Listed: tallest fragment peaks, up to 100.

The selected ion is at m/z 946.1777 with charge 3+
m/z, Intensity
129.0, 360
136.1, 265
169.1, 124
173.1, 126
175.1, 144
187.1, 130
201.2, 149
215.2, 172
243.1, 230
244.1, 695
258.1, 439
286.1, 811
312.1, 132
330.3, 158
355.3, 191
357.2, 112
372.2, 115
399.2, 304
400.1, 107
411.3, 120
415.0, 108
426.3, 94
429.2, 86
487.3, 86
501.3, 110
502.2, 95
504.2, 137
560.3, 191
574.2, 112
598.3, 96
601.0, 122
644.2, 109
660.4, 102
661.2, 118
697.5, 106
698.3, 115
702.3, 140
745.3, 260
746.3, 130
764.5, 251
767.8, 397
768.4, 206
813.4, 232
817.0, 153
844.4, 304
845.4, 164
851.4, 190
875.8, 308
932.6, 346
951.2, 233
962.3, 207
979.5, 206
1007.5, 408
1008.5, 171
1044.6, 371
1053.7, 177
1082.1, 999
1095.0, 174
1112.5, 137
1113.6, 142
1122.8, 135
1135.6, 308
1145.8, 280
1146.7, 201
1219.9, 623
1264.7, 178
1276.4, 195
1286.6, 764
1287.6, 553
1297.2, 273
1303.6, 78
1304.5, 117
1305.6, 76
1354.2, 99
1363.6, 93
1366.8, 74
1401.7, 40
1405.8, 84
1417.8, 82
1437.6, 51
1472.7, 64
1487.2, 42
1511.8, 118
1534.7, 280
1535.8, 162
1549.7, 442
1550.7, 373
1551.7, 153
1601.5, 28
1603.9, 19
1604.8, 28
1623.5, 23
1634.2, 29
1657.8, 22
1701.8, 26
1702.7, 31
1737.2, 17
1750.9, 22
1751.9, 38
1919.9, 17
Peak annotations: 244.1 y2 +PK | 372.2 y3 +Q | 1007.5 y9 | 504.2 y9^2 | 1135.6 y10 +Q | 1264.7 y11 +E | 1363.6 y12 +V | 1750.9 y17 | 875.8 y17^2 | 932.6 y18^2 +L | 1053.7 y20^2 +EI | 1082.1 y21^2 +G | 1219.9 y23^2 +FK | 813.4 y23^3 | 1276.4 y24^2 +I | 286.1 b2 +VW | 399.2 b3 +I | 487.3 b8^2 | 601.0 b11^2 +LGG | 1701.8 b16 | 1113.6 b20^2 | 1297.2 b24^2 | 129.0 y1-H2O | 426.3 y4-NH3 | 1044.6 y20-H2O^2 | 258.1 a2 | 1303.6 a12 | 764.5 y22^3 or y7-NH3 | 851.4 b16^2 or y24^3 | 400.1 b3 M+1 | 1008.5 y9 M+1 | 1702.7 b16 M+1
ID: VWIFKGEILGGMAAVEQPEK[+42.0106]PAAQPK (45%)
Precursor neutral mass: 2835.511 Da

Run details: Cleavage enzyme: trypsin. The instrument was Orbitrap Fusion, and the fragmentation method was HCD. Low-resolution MS/MS; allow 0.5 m/z on fragment masses.